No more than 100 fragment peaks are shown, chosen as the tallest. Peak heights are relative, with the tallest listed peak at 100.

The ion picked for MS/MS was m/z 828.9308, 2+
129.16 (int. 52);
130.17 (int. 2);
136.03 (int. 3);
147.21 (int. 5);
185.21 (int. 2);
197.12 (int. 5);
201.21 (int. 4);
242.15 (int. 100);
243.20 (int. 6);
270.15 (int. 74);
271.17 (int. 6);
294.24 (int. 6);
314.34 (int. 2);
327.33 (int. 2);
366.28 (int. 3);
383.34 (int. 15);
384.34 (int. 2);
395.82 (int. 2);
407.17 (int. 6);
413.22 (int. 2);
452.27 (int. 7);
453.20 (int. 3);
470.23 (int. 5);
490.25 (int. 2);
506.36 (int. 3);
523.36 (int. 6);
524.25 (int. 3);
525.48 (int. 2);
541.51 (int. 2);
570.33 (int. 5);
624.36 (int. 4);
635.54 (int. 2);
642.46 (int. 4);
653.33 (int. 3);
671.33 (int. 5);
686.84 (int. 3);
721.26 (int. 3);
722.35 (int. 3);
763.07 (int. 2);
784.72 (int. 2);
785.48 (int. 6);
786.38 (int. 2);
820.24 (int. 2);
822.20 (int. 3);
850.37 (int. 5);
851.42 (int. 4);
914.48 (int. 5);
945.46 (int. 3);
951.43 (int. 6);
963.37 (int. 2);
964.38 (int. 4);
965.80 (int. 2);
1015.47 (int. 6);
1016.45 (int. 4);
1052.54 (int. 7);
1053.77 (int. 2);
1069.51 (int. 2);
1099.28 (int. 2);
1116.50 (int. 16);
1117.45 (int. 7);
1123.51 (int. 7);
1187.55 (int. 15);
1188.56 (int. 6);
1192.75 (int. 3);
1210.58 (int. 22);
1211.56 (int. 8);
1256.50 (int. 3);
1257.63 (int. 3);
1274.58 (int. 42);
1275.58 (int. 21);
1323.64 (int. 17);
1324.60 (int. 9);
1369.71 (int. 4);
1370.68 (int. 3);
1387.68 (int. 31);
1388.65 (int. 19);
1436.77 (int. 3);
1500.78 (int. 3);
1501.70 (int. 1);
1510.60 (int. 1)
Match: (cam)-VLISATTENTYLM(ox)K (favoured, 65%)
Fragment assignments: a1 (129.16); imm. Y (136.03); y1 (147.21); a2 (242.15); b2 (270.15); y2 (294.24); b3 (383.34); b3 iso1 (384.34); y3 (407.17); b4-H2O (452.27); b4-H2O iso1 (453.20); b4 (470.23); b5-H2O (523.36); y4 (570.33); b6-H2O (624.36); b6 (642.46); y5-H2O (653.33); y5 (671.33); y6 (785.48); y6 iso1 (786.38); y7 (914.48); y8 (1015.47); y8 iso1 (1016.45); b10-H2O (1069.51); y9 (1116.50); y9 iso1 (1117.45); y10 (1187.55); y10 iso1 (1188.56); y11-H2O (1256.50); y11 (1274.58); y11 iso1 (1275.58); y12-H2O (1369.71); y12 (1387.68); y12 iso1 (1388.65); y13 (1500.78); y13 iso1 (1501.70)

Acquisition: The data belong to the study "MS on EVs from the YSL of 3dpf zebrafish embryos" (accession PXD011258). The sample was obtained from Danio rerio. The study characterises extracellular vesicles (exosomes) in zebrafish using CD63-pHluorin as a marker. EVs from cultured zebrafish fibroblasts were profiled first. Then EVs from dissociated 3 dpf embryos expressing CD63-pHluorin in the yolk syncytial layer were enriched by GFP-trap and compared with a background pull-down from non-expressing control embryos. Sample conditions: material: extracellular vesicles. The sample was digested using trypsin. Mass spectrometer LTQ Orbitrap, fragmentation HCD. Fragments were measured at unit resolution, so match them within 0.5 m/z.